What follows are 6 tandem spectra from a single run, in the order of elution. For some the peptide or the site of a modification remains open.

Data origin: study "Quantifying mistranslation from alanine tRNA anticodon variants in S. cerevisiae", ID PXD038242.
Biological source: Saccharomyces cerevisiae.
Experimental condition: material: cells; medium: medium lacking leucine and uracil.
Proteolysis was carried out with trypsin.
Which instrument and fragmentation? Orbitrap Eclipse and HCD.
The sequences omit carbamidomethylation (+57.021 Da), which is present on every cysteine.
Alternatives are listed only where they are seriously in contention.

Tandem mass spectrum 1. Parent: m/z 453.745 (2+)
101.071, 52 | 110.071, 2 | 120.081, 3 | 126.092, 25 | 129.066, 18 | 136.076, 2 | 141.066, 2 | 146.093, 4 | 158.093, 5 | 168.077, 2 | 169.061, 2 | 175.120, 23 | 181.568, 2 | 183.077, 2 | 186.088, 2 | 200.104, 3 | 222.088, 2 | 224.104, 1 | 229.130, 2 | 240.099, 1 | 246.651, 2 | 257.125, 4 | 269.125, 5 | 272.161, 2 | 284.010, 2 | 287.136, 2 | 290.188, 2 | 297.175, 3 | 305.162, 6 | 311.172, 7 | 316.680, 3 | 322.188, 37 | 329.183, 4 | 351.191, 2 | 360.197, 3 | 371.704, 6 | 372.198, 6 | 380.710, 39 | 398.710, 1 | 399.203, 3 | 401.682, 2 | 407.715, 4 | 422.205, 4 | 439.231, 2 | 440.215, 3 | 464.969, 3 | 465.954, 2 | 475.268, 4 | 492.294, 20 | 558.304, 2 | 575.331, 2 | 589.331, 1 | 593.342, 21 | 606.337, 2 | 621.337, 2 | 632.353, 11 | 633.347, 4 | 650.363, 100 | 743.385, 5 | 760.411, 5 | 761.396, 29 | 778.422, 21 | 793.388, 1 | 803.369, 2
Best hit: GAQGTK[Acetyl]FR
Estimated confidence: very high
Bond coverage: 6 of 7
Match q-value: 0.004
Protein's organism: Saccharomyces cerevisiae
Observed mass: 905.475 Da
Labelled peaks: 101.071 a2, 120.081 immonium F, 126.092 immonium K(ac)-NH3, 129.066 b2, 158.093 y1-NH3, 175.120 y1, 186.088 int(QG), 200.104 int(AQ), 229.130 a3, 240.099 b3-NH3, 257.125 b3, 269.125 int(QGT-H2O), 272.161 int(TK[Acetyl]), 287.136 int(QGT), 297.175 y4^2, 305.162 y2-NH3, 311.172 int(GTK[Acetyl]-H2O), 316.680 y5-H2O^2, 322.188 y2, 329.183 int(GTK[Acetyl]), 380.710 y6-H2O^2, 475.268 y3-NH3, 492.294 y3, 575.331 y4-H2O, 593.342 y4, 632.353 y5-H2O, 650.363 y5, 760.411 y6-H2O, 761.396 y6-NH3, 778.422 y6

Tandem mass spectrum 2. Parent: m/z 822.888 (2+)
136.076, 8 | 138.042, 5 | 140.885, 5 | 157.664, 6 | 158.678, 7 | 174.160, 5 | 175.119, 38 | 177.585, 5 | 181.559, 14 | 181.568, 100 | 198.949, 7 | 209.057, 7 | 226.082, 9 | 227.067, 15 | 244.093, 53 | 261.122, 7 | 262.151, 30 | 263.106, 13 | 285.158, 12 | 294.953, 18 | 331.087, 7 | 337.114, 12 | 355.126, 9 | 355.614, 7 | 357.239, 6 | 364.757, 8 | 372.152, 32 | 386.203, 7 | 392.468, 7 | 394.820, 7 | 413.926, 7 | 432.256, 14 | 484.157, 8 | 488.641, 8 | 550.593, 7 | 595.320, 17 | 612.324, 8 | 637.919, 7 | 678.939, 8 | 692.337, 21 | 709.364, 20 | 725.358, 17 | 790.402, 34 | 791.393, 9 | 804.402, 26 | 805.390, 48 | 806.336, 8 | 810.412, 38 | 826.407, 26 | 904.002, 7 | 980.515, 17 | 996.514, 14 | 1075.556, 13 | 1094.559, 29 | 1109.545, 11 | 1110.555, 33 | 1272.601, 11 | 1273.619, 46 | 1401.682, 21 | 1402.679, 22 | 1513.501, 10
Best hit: DQQYNKTNYK[Succinyl]SR
Estimated confidence: moderate
Other contenders: DQQYNK[Succinyl]TNYKSR (very low)
The peaks do not settle the modification site.
Protein's organism: Saccharomyces cerevisiae
Observed mass: 1643.761 Da
Labelled peaks (best match): 136.076 immonium Y, 175.119 y1, 226.082 b2-H2O, 227.067 b2-NH3, 244.093 b2, 262.151 y2, 355.126 b3-NH3, 372.152 b3, 692.337 y10-H2O^2, 996.514 y7, 1110.555 y8, 1273.619 y9, 1401.682 y10, 1402.679 y10 13C

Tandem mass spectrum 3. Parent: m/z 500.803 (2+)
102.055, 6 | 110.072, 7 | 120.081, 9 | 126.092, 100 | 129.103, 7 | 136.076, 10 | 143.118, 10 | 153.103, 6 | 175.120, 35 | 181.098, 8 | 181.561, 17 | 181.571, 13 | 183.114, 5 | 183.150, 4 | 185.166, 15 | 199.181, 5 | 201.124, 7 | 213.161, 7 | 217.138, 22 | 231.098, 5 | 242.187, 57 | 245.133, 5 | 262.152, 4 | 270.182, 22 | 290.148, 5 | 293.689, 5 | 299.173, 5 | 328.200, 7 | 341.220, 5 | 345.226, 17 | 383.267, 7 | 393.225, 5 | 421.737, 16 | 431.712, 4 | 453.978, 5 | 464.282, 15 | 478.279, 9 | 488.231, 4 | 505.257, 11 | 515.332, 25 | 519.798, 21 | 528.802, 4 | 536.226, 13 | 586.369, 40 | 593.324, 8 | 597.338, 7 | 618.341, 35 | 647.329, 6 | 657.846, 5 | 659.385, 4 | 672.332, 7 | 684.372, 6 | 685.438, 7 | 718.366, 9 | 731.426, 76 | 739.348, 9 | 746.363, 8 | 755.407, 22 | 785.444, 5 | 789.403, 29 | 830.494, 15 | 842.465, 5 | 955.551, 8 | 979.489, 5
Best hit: K[Acetyl]VIICK[Acetyl]R
Estimated confidence: high
Bond coverage: 6 of 6
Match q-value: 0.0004
Protein's organism: Saccharomyces cerevisiae
Observed mass: 999.591 Da
Labelled peaks: 126.092 immonium K(ac)-NH3, 143.118 a1, 175.120 y1, 242.187 a2, 270.182 b2, 328.200 y2-NH3, 345.226 y2, 383.267 b3, 488.231 y3-NH3, 505.257 y3, 618.341 y4, 731.426 y5, 830.494 y6

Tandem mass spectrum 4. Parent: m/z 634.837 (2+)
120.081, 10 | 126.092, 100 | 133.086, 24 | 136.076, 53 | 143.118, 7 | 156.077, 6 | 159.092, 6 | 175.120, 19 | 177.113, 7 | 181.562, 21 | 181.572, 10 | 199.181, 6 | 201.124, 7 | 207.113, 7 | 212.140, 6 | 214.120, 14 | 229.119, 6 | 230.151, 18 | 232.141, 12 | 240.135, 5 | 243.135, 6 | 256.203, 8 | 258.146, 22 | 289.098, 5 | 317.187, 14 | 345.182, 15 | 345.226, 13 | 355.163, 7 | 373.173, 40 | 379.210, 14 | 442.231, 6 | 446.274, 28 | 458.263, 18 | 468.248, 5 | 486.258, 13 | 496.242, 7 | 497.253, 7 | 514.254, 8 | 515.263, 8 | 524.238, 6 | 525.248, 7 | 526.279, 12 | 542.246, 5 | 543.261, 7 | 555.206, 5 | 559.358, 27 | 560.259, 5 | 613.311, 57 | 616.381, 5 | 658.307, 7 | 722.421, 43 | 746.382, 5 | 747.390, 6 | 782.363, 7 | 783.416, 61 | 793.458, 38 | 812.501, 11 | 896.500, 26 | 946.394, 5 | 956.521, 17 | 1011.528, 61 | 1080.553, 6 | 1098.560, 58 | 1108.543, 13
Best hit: K[Acetyl]SDIK[Acetyl]SFFGR
Estimated confidence: high
Bond coverage: 9 of 9
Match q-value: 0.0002
Protein's organism: Saccharomyces cerevisiae
Observed mass: 1267.659 Da
Labelled peaks: 120.081 immonium F, 126.092 immonium K(ac)-NH3, 143.118 a1, 175.120 y1, 201.124 int(DI-CO), 229.119 int(DI), 230.151 a2, 232.141 y2, 240.135 b2-H2O, 258.146 b2, 355.163 b3-H2O, 373.173 b3, 379.210 y3, 458.263 a4, 468.248 b4-H2O, 486.258 b4, 526.279 y4, 613.311 y5, 783.416 y6, 896.500 y7, 1011.528 y8, 1080.553 y9-H2O, 1098.560 y9

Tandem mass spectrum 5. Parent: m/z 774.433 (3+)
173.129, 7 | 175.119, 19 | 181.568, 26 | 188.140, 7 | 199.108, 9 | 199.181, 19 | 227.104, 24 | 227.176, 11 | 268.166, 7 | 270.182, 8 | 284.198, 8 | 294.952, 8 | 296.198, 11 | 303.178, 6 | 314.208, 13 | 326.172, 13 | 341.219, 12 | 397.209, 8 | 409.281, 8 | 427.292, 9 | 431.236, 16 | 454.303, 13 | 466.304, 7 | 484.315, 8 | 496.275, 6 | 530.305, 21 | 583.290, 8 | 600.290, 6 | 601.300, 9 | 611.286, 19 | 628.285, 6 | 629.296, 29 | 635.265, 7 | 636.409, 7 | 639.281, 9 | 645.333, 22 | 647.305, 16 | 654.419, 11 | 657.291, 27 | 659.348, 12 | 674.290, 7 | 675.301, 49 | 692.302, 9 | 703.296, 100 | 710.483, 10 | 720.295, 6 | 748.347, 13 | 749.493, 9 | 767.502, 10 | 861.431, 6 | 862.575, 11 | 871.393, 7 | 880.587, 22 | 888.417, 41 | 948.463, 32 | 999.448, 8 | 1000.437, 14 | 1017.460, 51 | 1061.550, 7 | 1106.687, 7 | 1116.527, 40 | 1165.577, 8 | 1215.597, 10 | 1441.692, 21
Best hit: LLSILK[Acetyl]K[Acetyl]PEVVENEDVQQR
Estimated confidence: high
Bond coverage: 14 of 18
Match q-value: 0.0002
Protein's organism: Saccharomyces cerevisiae
Observed mass: 2320.277 Da
Labelled peaks: 175.119 y1, 199.108 int(PE-CO), 199.181 a2, 227.104 int(PE), 227.176 b2, 268.166 int(K[Acetyl]P), 284.198 int(LK[Acetyl]), 296.198 b3-H2O, 303.178 y2, 314.208 b3, 326.172 int(PEV), 341.219 int(K[Acetyl]K[Acetyl]), 397.209 int(K[Acetyl]PE), 409.281 b4-H2O, 427.292 b4, 431.236 y3, 454.303 int(LK[Acetyl]K[Acetyl]), 484.315 int(SILK[Acetyl]), 496.275 int(K[Acetyl]PEV), 530.305 y4, 645.333 y5, 710.483 b6, 862.575 b7-H2O, 871.393 y7-NH3, 880.587 b7, 888.417 y7, 999.448 y8-H2O, 1000.437 y8-NH3, 1017.460 y8, 1106.687 b9, 1116.527 y9, 1215.597 y10, 1441.692 y12

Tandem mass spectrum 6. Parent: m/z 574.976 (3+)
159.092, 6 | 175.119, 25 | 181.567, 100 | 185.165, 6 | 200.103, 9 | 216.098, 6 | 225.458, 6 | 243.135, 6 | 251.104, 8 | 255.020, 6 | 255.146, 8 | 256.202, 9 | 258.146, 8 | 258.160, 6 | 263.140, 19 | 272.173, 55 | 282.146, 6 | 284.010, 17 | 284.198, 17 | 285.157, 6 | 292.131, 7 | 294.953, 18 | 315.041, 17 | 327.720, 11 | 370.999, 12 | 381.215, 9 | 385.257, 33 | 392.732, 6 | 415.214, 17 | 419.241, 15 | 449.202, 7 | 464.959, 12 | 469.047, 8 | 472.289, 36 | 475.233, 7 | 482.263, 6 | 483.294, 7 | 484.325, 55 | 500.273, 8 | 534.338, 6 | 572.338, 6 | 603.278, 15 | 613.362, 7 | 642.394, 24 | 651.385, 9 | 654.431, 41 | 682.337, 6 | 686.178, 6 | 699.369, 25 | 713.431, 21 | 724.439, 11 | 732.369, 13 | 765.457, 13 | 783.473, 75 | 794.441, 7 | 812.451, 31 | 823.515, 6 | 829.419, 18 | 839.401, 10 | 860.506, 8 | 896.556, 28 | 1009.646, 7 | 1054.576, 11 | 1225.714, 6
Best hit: DYK[Acetyl]TALEFAK[Acetyl]SLPR
Estimated confidence: high
Bond coverage: 8 of 13
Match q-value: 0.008
Protein's organism: Saccharomyces cerevisiae
Observed mass: 1721.906 Da
Labelled peaks: 175.119 y1, 216.098 b3-H2O^2, 251.104 a2, 255.146 y2-NH3, 272.173 y2, 385.257 y3, 449.202 b3, 472.289 y4, 603.278 b5-H2O, 642.394 y5, 713.431 y6, 860.506 y7